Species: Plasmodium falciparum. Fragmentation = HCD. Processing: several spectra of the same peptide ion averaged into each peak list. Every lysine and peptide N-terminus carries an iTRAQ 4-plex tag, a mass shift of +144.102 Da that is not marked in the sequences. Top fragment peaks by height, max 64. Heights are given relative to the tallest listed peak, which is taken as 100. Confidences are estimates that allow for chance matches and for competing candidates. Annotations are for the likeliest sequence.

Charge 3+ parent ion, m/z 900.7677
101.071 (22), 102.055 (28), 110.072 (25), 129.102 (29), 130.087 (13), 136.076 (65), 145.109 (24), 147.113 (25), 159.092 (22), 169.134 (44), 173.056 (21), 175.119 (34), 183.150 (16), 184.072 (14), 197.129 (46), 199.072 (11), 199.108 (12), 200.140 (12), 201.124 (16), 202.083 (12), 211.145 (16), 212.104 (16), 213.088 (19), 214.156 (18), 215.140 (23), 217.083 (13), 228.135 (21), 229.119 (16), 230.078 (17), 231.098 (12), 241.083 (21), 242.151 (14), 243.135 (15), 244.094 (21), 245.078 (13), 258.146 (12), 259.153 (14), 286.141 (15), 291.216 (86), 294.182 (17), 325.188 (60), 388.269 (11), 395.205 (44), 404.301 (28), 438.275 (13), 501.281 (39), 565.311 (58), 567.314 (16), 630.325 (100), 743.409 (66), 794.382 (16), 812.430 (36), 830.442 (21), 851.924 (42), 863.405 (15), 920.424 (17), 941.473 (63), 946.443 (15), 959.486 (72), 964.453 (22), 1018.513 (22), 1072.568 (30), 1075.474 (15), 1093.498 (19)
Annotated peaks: 630.325 -> b4; 959.486 -> b7; 743.409 -> b5; 136.076 -> imm Y; 941.473 -> b7-H2O; 325.188 -> internal PVQ; 565.311 -> y5; 197.129 -> internal PV; 395.205 -> y3; 169.134 -> internal PV-CO; 501.281 -> b3; 812.430 -> b6-H2O; 175.119 -> y1; 1072.568 -> b8; 102.055 -> imm E; 145.109 -> whole tag; 215.140 -> internal LE-CO; 964.453 -> y9-H3PO4; 101.071 -> imm Q; 830.442 -> b6; 228.135 -> internal VQ; 173.056 -> internal DG; 1093.498 -> y10-H3PO4; 213.088 -> internal ET-H2O; 214.156 -> internal QL-CO; 230.078 -> internal ND; 794.382 -> y7; 211.145 -> internal IP; 183.150 -> internal IP-CO; 201.124 -> internal IS; 567.314 -> internal PVQLE; 286.141 -> internal DGI; 863.405 -> y8-H3PO4; 243.135 -> internal LE; 259.153 -> b1; 242.151 -> internal QL; 438.275 -> internal IPVQ; 217.083 -> internal SE; 231.098 -> internal ET; 200.140 -> internal VQ-CO; 202.083 -> internal ND-CO; 199.072 -> internal SE-H2O
Assignment: NLEEISEIPVQLETS(+79.97)NDGIGYR (0.95) / NLEEISEIPVQLET(+79.97)SNDGIGYR (0.05)
Positional isomers that this scan does not fully resolve.
PTMs: phosphorylation on S15; Chemical formula: C110[13C]3H183N29[15N]O44P; Order taken from the database: L2-E3, P9-S15, N16-D17, G18-I19, G20-Y21